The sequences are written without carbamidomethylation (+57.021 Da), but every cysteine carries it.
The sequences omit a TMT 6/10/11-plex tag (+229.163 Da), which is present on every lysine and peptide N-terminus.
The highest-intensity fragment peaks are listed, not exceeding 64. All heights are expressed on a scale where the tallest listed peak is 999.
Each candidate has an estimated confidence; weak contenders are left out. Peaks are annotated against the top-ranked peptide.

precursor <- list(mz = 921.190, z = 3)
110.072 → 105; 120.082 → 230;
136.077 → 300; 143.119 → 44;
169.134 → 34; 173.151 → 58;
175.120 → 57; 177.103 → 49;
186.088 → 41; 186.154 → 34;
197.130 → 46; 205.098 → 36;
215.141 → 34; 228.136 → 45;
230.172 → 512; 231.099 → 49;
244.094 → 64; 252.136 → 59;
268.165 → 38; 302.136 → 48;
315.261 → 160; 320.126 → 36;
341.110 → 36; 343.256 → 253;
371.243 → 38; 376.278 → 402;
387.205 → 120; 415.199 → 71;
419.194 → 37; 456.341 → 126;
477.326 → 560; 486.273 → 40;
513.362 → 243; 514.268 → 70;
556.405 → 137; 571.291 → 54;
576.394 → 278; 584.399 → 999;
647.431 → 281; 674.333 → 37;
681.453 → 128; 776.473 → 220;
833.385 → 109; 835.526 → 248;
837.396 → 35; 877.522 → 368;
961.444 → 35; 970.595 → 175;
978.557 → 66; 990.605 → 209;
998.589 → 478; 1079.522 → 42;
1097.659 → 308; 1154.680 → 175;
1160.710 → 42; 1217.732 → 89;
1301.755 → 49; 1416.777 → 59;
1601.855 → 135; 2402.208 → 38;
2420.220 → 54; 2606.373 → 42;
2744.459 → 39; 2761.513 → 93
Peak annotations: [(120.082, "immonium F"), (136.077, "immonium Y"), (177.103, "int GF-CO"), (186.088, "int QG"), (197.130, "int LT-H2O"), (205.098, "int GF"), (215.141, "int LT"), (228.136, "int GGL"), (230.172, "intact tag"), (231.099, "int TE"), (244.094, "int DQ"), (252.136, "int PPG"), (302.136, "int TEA"), (315.261, "a1"), (320.126, "int GFD"), (343.256, "b1"), (376.278, "y1"), (415.199, "int PPGY"), (419.194, "int VGFD"), (456.341, "b2"), (477.326, "y2"), (513.362, "b3"), (514.268, "int PPGYV"), (556.405, "a4"), (571.291, "int PPGYVG"), (576.394, "y3"), (584.399, "b4"), (647.431, "y4"), (681.453, "b5"), (776.473, "y5"), (835.526, "b7"), (877.522, "y6"), (970.595, "a8"), (990.605, "y7"), (998.589, "b8"), (1097.659, "b9"), (1154.680, "b10"), (1160.710, "y9"), (1217.732, "y10"), (1301.755, "b11"), (1416.777, "b12"), (1601.855, "b14")]
ID: LIGAPPGYVGFDQGGLLTEAVTK [99%]
Modifications: only the fixed ones | Chemical formula: C122[13C]8H207N27[15N]2O36 | Theoretical neutral mass: 2760.5468 Da | Intensity explained: 87% | Bond coverage: 20 of 22

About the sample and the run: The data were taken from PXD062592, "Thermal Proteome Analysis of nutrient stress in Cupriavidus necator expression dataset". The material is from Cupriavidus necator H16. Digestion enzyme: trypsin. MS instrument: Q Exactive. Peaks come from MaxQuant's processed lists, in which most multiply charged fragments are given as 1+.